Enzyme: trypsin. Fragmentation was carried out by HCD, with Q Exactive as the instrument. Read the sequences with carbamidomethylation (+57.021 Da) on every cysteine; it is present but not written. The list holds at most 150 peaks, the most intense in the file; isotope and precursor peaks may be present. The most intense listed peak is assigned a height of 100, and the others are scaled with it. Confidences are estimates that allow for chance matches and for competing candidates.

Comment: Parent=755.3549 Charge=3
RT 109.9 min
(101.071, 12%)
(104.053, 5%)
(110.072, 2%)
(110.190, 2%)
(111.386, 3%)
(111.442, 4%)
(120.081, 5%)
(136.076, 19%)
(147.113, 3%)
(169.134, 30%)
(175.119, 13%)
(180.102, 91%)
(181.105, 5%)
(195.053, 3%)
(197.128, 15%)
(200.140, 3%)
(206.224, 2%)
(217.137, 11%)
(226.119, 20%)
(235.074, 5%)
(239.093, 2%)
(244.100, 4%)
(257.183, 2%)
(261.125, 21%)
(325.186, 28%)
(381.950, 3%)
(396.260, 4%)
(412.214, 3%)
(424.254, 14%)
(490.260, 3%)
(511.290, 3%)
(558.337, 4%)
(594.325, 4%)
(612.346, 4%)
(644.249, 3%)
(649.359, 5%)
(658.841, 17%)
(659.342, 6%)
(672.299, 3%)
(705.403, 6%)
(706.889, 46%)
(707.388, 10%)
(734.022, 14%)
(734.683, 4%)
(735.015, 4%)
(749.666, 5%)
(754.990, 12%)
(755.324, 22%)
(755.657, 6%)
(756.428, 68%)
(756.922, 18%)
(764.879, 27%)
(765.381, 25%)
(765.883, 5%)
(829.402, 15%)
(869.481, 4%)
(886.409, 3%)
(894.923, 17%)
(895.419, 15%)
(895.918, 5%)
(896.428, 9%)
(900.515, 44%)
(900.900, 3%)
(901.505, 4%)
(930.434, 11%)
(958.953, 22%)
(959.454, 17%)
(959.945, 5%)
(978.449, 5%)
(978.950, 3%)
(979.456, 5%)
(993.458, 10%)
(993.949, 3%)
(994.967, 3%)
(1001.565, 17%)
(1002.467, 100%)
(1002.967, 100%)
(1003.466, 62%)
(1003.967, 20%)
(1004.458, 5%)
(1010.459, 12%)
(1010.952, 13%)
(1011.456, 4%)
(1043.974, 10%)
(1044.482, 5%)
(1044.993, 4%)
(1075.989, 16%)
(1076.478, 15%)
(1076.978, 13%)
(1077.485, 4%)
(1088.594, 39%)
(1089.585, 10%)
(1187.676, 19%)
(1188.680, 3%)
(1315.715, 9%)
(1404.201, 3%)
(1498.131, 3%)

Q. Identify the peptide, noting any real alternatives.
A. IM[Oxidation]SGAMEPDREYYFGQVVR - very high

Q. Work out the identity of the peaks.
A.
101.071,immonium Q
104.053,immonium M
120.081,immonium F
136.076,immonium Y
175.119,y1
197.128,b2-CH4SO
261.125,b2
558.337,y5
658.841,y10^2+
659.342,y10^2+ iso1
672.299,b7-CH4SO
705.403,y6
734.022,precursor-CH4SO^3+
764.879,y12^2+
765.381,y12^2+ iso1
765.883,y12^2+ iso2
829.402,y13^2+
886.409,y14-NH3^2+
894.923,y14^2+
895.419,y14^2+ iso1
895.918,y14^2+ iso2
896.428,y14^2+ iso3
930.434,y15^2+
958.953,y16^2+
959.454,y16^2+ iso1
993.458,y17-H2O^2+
1002.467,y17^2+
1002.967,y17^2+ iso1
1003.466,y17^2+ iso2
1003.967,y17^2+ iso3
1075.989,y18^2+